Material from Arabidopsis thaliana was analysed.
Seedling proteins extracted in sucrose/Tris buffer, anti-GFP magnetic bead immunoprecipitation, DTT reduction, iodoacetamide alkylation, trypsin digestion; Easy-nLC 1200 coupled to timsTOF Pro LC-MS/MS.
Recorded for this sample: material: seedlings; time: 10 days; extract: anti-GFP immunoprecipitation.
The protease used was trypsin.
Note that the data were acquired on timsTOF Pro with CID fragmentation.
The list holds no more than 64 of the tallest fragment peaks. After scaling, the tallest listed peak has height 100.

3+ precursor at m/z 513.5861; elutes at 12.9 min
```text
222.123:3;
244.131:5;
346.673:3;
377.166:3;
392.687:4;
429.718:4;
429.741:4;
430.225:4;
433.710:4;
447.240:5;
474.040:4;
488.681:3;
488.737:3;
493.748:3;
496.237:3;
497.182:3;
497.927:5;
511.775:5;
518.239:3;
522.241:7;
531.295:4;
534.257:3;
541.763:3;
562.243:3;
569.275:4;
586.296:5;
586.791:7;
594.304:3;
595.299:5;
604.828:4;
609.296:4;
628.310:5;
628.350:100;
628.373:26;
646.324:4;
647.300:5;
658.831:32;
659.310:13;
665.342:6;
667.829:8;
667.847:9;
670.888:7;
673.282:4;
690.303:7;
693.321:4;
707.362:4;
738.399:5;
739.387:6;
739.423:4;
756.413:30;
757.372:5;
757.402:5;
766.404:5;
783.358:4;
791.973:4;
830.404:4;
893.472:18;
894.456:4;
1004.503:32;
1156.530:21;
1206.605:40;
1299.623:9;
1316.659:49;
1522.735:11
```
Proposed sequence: [Carbamidomethyl]-FQGQQHQPEQVR, 0.85
Formula: C65H99N23O21 | Mass error: -1.4 ppm | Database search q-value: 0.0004 | Observed mass: 1537.736 Da
Fragment ions:
```text
222.123:3 = ?;
244.131:5 = ?;
346.673:3 = ?;
377.166:3 = ?;
392.687:4 = ?;
429.718:4 = ?;
429.741:4 = ?;
430.225:4 = ?;
433.710:4 = ?;
447.240:5 = y7(2+);
474.040:4 = ?;
488.681:3 = ?;
488.737:3 = ?;
493.748:3 = ?;
496.237:3 = b8-17(2+);
497.182:3 = ?;
497.927:5 = ?;
511.775:5 = ?;
518.239:3 = b4;
522.241:7 = ?;
531.295:4 = y4;
534.257:3 = ?;
541.763:3 = ?;
562.243:3 = ?;
569.275:4 = b9(2+);
586.296:5 = ?;
586.791:7 = ?;
594.304:3 = ?;
595.299:5 = y10-17(2+);
604.828:4 = ?;
609.296:4 = ?;
628.310:5 = ?;
628.350:100 = y5;
628.373:26 = ?;
646.324:4 = ?;
647.300:5 = ?;
658.831:32 = y11-18(2+);
659.310:13 = y11-17(2+);
665.342:6 = ?;
667.829:8 = y11(2+);
667.847:9 = ?;
670.888:7 = ?;
673.282:4 = ?;
690.303:7 = ?;
693.321:4 = ?;
707.362:4 = ?;
738.399:5 = y6-18;
739.387:6 = y6-17;
739.423:4 = ?;
756.413:30 = y6;
757.372:5 = ?;
757.402:5 = ?;
766.404:5 = ?;
783.358:4 = b6;
791.973:4 = ?;
830.404:4 = ?;
893.472:18 = y7;
894.456:4 = ?;
1004.503:32 = y8-17;
1156.530:21 = ?;
1206.605:40 = y10;
1299.623:9 = ?;
1316.659:49 = y11-18;
1522.735:11 = ?
```